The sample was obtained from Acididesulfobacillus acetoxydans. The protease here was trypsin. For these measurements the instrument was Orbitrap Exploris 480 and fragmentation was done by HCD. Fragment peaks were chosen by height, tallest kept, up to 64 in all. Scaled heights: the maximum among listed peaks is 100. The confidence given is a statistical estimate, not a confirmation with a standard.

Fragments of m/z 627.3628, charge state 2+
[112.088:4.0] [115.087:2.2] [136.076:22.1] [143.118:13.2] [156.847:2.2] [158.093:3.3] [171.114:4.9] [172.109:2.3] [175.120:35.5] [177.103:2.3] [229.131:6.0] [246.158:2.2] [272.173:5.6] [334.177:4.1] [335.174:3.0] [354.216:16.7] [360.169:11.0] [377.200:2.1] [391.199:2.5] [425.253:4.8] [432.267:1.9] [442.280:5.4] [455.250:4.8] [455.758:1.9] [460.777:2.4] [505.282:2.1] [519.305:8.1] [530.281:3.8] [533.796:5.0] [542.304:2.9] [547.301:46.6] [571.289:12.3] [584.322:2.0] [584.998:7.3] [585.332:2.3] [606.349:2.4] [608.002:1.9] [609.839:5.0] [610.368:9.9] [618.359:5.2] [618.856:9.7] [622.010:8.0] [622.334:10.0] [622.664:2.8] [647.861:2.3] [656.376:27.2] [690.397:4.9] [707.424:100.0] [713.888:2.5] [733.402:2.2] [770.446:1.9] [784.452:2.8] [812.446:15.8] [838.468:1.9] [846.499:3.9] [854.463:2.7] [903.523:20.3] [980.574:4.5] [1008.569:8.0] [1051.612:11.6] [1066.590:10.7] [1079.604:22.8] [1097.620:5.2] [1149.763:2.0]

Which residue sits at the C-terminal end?
It is arginine (R).

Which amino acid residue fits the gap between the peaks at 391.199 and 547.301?
The gap is 156.102, which matches arginine (R), residue mass 156.101.

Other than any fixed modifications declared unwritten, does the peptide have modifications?
No modifications to list.

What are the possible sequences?
GLYGRPPAPVAR - 0.99

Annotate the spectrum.
immonium R-NH3 at 112.088 | immonium Y at 136.076 | a2 at 143.118 | y1-NH3 at 158.093 | b2 at 171.114 | y1 at 175.120 | y2-NH3 at 229.131 | y2 at 246.158 | b3 at 334.177 | y7++ at 354.216 | b4 at 391.199 | y4-NH3 at 425.253 | y8++ at 432.267 | y4 at 442.280 | b9++ at 455.250 | y9++ at 460.777 | a5 at 519.305 | y10-NH3++ at 533.796 | y10++ at 542.304 | b5 at 547.301 | y6 at 610.368 | precursor-H2O++ at 618.359 | precursor-NH3++ at 618.856 | y7-NH3 at 690.397 | y7 at 707.424 | a8 at 784.452 | b8 at 812.446 | y8-NH3 at 846.499 | y9-NH3 at 903.523 | a10 at 980.574 | b10 at 1008.569 | a11 at 1051.612 | y10-NH3 at 1066.590 | b11 at 1079.604

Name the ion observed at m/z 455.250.
The ion at m/z 455.250 is b9++, corresponding to the first 9 residues (GLYGRPPAP), charge 2+.

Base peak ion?
m/z 707.424: y7, the last 7 residues (PPAPVAR), charge 1+.